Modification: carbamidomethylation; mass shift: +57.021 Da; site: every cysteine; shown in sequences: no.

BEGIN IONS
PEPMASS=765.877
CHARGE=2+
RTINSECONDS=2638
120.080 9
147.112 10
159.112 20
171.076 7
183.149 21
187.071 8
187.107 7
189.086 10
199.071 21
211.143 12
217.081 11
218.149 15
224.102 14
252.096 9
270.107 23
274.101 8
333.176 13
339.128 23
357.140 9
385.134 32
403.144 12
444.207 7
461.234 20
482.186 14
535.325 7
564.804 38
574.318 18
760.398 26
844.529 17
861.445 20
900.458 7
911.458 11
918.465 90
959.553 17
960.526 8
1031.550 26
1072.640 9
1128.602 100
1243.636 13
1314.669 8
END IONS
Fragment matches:
- y1, 147.112
- y2, 218.149
- y3, 333.176
- y4, 461.234
- y5, 574.318
- y6, 760.398
- y7, 861.445
- y8, 918.465
- y9, 1031.550
- y10, 1128.602
- y10++, 564.804
- y11, 1243.636
- y12, 1314.669
- b2, 217.081
- b4, 403.144
- y4-NH3, 444.207
- y8-H2O, 900.458
- b2-H2O, 199.071
- b3-H2O, 270.107
- b4-H2O, 385.134
- b5-H2O, 482.186
- a2, 189.086
- internal PL-CO, 183.149
- internal AD, 187.071
- internal PL, 211.143
- internal SAD, 274.101
Peptide call: ESADPLGTWLQDAK
Assignment confidence: confident, 99%
Modifications: none | Molecular formula: C67H103N17O24 | Monoisotopic mass: 1529.7362 Da | Share of listed intensity explained: 78% | Bonds covered: 12 of 13 | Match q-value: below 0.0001 | Protein: Plectin (PLEC, A0A8I3N0L9) | Location: 1293-1306 | Observed mass: 1529.739 Da | Stretches of unproven order: E1-S2
Probably co-isolated: SVGNTIDPVILFQK (2+), giving b2 187.107, y4 535.325, y7 844.529, y8 959.553, y9 1072.640

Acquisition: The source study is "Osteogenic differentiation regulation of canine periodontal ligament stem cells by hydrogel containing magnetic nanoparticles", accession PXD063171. The specimen is from Canis lupus lupus. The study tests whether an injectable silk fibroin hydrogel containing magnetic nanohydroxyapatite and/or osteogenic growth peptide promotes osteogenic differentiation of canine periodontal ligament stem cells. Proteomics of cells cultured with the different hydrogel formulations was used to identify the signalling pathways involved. Proteolysis was carried out with trypsin. Acquisition instrument: Q Exactive.